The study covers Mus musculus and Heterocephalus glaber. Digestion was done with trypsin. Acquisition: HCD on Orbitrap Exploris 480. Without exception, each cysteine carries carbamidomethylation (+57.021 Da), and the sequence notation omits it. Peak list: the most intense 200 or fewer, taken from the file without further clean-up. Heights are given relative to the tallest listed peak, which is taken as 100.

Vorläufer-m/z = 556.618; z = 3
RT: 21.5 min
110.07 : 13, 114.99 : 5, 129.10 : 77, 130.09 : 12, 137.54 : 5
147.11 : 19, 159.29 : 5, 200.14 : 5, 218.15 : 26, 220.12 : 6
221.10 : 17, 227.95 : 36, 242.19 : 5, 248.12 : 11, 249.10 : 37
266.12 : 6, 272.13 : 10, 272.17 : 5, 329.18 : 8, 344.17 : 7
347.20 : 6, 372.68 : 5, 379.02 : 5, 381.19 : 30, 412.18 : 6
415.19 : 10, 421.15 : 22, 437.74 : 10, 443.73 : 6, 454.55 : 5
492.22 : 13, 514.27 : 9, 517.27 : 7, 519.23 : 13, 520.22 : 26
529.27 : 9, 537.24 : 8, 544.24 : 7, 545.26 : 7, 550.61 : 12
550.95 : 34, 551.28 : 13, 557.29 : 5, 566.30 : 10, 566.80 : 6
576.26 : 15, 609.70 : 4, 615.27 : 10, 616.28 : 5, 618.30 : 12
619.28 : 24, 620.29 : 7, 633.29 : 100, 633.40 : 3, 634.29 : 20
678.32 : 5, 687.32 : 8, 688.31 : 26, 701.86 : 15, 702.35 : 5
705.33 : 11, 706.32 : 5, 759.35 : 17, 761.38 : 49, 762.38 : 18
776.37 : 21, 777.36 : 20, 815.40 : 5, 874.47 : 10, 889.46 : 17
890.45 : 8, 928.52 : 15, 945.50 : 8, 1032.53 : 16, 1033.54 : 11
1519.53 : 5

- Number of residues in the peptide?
  The peptide is 17 residues long.

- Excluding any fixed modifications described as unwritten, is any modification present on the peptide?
  No modification to report.

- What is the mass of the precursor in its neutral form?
  The expression (m/z − 1.00728) × 3 evaluates to 1666.832 Da.

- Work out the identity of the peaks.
  147.11 (y1) | 218.15 (y2) | 347.20 (y3) | 519.23 (y5) | 576.26 (y6) | 633.29 (y7) | 761.38 (y8) | 381.19 (y8^2) | 874.47 (y9) | 437.74 (y9^2) | 945.50 (y10) | 1032.53 (y11) | 566.30 (y12^2) | 701.86 (y15^2) | 266.12 (b2) | 537.24 (b5) | 129.10 (y1-H2O) | 130.09 (y1-NH3) | 200.14 (y2-H2O) | 329.18 (y3-H2O) | 615.27 (y7-H2O) | 372.68 (y8-NH3^2) | 248.12 (b2-H2O) | 249.10 (b2-NH3) | 421.15 (b4-NH3) | 520.22 (b5-NH3) | 618.30 (b6-H2O) | 619.28 (b6-NH3) | 705.33 (b7-H2O) | 706.32 (b7-NH3) | 776.37 (b8-H2O) | 777.36 (b8-NH3) | 889.46 (b9-H2O) | 890.45 (b9-NH3) | 550.61 (parent-H2O^3) | 550.95 (parent-NH3^3) | 242.19 (internal IK) | 272.13 (internal GDV) | 110.07 (immonium H) | 551.28 (parent-NH3^3+i) | 566.80 (y12^2+i) | 616.28 (y7-H2O+i) | 620.29 (b6-NH3+i) | 634.29 (y7+i) | 702.35 (y15^2+i) | 762.38 (y8+i) | 1033.54 (y11+i)

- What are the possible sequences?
  QHGDVVSAIKGGGDEAK
Posterior probability: 99%

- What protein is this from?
  Na(+)/H(+) exchange regulatory cofactor NHE-RF1 (Nherf1, P70441, Mus musculus), residues 206 to 222.

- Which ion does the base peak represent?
  m/z 633.29 corresponds to y7, i.e. the last 7 residues (GGGDEAK), charge 1+.

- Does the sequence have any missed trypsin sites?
  1, located after K10.

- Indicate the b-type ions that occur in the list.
  b2 and b5.